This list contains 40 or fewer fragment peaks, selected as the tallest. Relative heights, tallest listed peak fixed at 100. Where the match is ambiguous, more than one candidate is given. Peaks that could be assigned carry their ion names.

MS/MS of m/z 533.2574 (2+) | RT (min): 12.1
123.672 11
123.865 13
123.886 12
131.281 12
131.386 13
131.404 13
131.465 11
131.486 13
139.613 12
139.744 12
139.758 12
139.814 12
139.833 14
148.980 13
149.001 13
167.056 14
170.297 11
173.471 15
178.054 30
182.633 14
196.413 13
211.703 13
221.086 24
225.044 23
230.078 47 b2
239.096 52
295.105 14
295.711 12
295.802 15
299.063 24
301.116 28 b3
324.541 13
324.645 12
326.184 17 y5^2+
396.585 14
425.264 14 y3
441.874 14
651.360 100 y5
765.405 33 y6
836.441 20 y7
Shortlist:
- NDANPEIHR - highly likely, 95%
Modified residues: none
Intensity explained: 33%
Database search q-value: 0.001
Organism: Kuenenia stuttgartiensis
Measured neutral mass: 1064.500 Da

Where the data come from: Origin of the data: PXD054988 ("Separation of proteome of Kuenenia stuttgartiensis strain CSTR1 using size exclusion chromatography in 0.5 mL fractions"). Sampled organism(s): Candidatus Kuenenia stuttgartensis. The sample: run type: fraction series; strain: CSTR1; material: cell extract; extract: size exclusion fraction F17 (0.5 mL); fraction: F17. The digestion used trypsin. Acquired on Orbitrap Fusion with HCD.